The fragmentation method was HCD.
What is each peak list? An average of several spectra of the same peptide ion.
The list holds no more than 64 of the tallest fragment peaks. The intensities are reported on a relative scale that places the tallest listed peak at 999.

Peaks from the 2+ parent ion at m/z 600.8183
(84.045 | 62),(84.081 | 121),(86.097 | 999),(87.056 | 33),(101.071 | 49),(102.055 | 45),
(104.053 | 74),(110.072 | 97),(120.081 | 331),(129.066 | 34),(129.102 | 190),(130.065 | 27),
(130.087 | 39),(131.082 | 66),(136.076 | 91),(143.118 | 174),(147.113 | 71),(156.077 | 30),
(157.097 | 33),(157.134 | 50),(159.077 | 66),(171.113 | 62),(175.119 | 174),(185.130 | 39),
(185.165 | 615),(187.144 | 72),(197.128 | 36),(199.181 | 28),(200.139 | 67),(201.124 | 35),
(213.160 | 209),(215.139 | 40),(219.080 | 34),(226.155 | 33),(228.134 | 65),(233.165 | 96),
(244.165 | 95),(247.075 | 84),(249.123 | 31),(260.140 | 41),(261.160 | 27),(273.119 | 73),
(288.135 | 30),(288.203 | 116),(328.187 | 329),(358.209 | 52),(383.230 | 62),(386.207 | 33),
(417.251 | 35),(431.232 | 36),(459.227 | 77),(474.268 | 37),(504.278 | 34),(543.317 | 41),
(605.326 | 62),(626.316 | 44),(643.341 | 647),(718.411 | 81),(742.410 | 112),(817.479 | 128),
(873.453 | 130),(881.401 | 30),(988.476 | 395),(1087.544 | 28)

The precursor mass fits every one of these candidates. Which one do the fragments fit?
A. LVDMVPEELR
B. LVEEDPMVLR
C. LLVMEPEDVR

Choose A, LVDMVPEELR. Ion types: b and y; matched: 10 for A, 5 for B and 2 for C.

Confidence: confident
Ions assigned: 86.097 -> imm. L/I, 643.341 -> y5, 185.165 -> a2, 988.476 -> y8, 328.187 -> b3, 213.160 -> b2, 175.119 -> y1, 873.453 -> y7, 288.203 -> y2, 742.410 -> y6, 247.075 -> int(DM), 459.227 -> b4, 104.053 -> imm. M, 84.045 -> imm. E-H2O, 102.055 -> imm. E, 626.316 -> y5-NH3, 197.128 -> int(VP), 431.232 -> a4, 219.080 -> int(DM-CO), 1087.544 -> y9